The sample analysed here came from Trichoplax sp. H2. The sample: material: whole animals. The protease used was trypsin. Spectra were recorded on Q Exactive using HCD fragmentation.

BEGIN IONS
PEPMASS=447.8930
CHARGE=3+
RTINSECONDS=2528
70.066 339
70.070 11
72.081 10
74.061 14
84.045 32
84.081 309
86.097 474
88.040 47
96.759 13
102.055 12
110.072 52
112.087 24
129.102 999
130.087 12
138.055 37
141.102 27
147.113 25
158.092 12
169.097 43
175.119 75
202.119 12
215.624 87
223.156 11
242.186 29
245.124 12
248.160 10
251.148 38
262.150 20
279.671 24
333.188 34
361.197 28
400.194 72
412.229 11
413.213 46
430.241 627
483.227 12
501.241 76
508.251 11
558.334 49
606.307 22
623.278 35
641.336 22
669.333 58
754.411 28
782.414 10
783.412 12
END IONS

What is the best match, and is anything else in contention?
HLQEDIDDKTK
Conf.: 0.99

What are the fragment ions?
y1++ (74.06), imm E-H2O (84.05), imm K-NH3 (84.08), imm L/I (86.10), imm D (88.04), imm E (102.06), imm H (110.07), y1-H2O+ (129.10), y1-NH3+ (130.09), y1+ (147.11), a2+ (223.16), y2+ (248.16), b2+ (251.15), b3-H2O+ (361.20), b4+ (508.25), y5+ (606.31), b5+ (623.28)